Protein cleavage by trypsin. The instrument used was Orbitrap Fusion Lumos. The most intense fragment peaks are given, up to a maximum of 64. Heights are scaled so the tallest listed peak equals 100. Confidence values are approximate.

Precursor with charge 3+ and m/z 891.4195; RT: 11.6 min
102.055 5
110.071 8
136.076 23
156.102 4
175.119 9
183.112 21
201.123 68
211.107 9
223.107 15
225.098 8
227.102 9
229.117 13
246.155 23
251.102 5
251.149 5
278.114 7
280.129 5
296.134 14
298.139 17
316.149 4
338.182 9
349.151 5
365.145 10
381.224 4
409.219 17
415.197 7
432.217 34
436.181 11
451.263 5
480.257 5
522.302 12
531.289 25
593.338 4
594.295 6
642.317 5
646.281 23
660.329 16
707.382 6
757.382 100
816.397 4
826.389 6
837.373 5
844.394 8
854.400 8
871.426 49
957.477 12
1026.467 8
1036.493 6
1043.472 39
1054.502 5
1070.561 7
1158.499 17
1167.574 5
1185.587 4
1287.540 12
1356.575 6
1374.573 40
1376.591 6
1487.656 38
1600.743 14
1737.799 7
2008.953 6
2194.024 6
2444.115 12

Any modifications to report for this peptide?
None.

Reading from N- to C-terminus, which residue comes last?
Arginine, written R.

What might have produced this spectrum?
{"EVSYNALASHIISEDGDNPEVGEAR": 0.99}

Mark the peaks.
* 102.055 = a1
* 110.071 = immonium H
* 136.076 = immonium Y
* 175.119 = y1
* 201.123 = a2
* 211.107 = b2-H2O
* 223.107 = SY-CO internal
* 225.098 = SH internal
* 227.102 = PE internal
* 229.117 = b2
* 246.155 = y2
* 251.102 = SY internal
* 251.149 = HI internal
* 278.114 = YN internal
* 296.134 = ASH internal
* 298.139 = b3-H2O
* 316.149 = b3
* 338.182 = SHI internal
* 349.151 = YNA internal
* 365.145 = SYN internal
* 409.219 = LASH internal
* 415.197 = y4-NH3
* 432.217 = y4
* 436.181 = SYNA internal
* 451.263 = SHII internal
* 531.289 = y5
* 642.317 = y6-H2O
* 646.281 = b6-H2O
* 660.329 = y6
* 757.382 = y7
* 854.400 = y8-NH3
* 871.426 = y8
* 1043.472 = y10
* 1054.502 = b10-H2O
* 1158.499 = y11
* 1167.574 = b11-H2O
* 1185.587 = b11
* 1287.540 = y12
* 1356.575 = y13-H2O
* 1374.573 = y13
* 1487.656 = y14
* 1600.743 = y15
* 1737.799 = y16
* 2008.953 = y19
* 2194.024 = y21
* 2444.115 = y23

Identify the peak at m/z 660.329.
Ion: y6. m/z: 660.329. Corresponds to the last 6 residues (EVGEAR), charge 1+.